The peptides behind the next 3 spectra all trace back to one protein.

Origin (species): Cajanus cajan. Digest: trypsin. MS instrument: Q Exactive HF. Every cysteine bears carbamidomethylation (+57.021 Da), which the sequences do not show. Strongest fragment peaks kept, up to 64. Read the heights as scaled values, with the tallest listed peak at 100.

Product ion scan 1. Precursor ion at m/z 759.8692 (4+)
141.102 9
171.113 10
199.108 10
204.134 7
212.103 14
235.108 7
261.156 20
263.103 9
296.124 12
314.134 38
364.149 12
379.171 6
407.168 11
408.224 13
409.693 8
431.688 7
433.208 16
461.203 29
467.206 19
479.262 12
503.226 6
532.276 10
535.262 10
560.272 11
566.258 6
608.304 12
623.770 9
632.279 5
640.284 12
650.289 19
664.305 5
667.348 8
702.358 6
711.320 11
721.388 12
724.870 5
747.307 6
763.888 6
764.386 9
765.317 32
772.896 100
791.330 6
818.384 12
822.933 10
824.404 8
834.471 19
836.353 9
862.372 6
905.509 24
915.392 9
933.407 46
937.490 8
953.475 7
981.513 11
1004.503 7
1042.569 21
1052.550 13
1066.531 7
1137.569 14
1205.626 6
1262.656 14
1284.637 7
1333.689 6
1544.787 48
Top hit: DGPHKDDPAPTDFVPNAGYHALIEAFGGK (0.99)
Peak labels:
772.896,y15^2
1544.787,y15
933.407,b9
314.134,internal PTD
765.317,b7
461.203,internal PTDF
905.509,y9
1042.569,y10
261.156,y3
834.471,y8
650.289,b6
467.206,b9^2
1262.656,y12
212.103,internal PN
408.224,y4
721.388,y7
608.304,y6
479.262,y5
640.284,internal PNAGYH
296.124,internal PTD-H2O
364.149,internal TDF
711.320,b20^3
560.272,internal PTDFV
407.168,b4
535.262,b5
199.108,internal PT
171.113,internal PT-CO
623.770,b12^2
915.392,b9-H2O
263.103,internal DF
764.386,y15-NH3^2
667.348,y13^2
235.108,internal DF-CO
204.134,y2
953.475,y18^2
431.688,b8^2
379.171,a4
503.226,internal PNAGY
747.307,b7-H2O
566.258,b11^2
1333.689,y13
862.372,b8
1205.626,y11
763.888,y15-H2O^2
632.279,b6-H2O

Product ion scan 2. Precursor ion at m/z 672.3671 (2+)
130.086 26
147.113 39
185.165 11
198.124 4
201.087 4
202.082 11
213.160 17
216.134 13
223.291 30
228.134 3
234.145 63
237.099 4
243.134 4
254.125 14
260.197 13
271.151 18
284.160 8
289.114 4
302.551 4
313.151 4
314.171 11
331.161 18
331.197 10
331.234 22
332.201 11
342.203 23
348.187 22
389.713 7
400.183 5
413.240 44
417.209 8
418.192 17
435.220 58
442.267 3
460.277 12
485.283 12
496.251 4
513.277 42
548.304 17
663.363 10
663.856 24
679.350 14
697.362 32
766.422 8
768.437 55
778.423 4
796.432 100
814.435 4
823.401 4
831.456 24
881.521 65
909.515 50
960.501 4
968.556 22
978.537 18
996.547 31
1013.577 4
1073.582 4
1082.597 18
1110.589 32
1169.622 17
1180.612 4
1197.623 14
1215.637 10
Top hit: NRIEPSVISNSK (0.99)
Peak labels:
796.432,b7
881.521,a8
234.145,y2
435.220,y4
768.437,a7
909.515,b8
513.277,b4
147.113,y1
697.362,b6
1110.589,b10
996.547,b9
130.086,y1-NH3
663.856,precursor-NH3^2
831.456,y8
348.187,y3
968.556,a9
978.537,b9-H2O
331.161,y3-NH3
1082.597,a10
271.151,b2
1169.622,a11
213.160,internal VI
418.192,y4-NH3
548.304,y5
679.350,b6-H2O
254.125,b2-NH3
1197.623,b11
216.134,y2-H2O
485.283,a4
185.165,internal VI-CO
202.082,internal SN
663.363,precursor-H2O^2
417.209,y4-H2O
284.160,internal PSV
389.713,b7-H2O^2
496.251,b4-NH3
1073.582,y10
960.501,y9
289.114,internal SNS
778.423,b7-H2O
243.134,internal IE
814.435,y8-NH3

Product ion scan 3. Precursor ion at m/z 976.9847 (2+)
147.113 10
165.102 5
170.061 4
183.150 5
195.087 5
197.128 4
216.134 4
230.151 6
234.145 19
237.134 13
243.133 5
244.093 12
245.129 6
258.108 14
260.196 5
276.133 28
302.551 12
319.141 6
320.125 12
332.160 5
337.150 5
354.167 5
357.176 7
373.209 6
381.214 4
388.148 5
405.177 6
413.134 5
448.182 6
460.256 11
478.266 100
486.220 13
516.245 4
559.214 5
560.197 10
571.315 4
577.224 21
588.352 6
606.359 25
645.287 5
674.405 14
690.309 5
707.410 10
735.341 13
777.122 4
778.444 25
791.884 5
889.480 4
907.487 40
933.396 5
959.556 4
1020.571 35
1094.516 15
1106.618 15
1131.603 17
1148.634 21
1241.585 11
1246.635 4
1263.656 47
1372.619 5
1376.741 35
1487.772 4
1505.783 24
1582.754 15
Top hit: GDFQELDQIEATKPFSK (0.99)
Peak labels:
478.266,y4
1263.656,y11
907.487,y8
1376.741,y12
1020.571,y9
276.133,internal FQ
778.444,y7
606.359,y5
1505.783,y13
577.224,b5
1148.634,y10
234.145,y2
1131.603,y10-NH3
258.108,internal QE
486.220,internal QELD
320.125,b3
244.093,internal DQ
460.256,y4-H2O
147.113,y1
707.410,y6
560.197,b5-NH3
357.176,internal LDQ
448.182,b4
245.129,internal PF
405.177,internal FQE
588.352,y5-H2O
230.151,internal TK
243.133,internal EL
559.214,b5-H2O
690.309,b6
933.396,b8
332.160,internal PFS
1487.772,y13-H2O
381.214,y3
889.480,y8-H2O
216.134,y2-H2O
1246.635,y11-NH3

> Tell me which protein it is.
2-hydroxyacyl-CoA lyase (KK1_010833, A0A151TX24).

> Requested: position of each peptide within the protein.
GDFQELDQIEATKPFSK (109-125), NRIEPSVISNSK (185-196), DGPHKDDPAPTDFVPNAGYHALIEAFGGK (490-518).

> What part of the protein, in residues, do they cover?
They cover 10% of the protein, 58 of its 563 residues.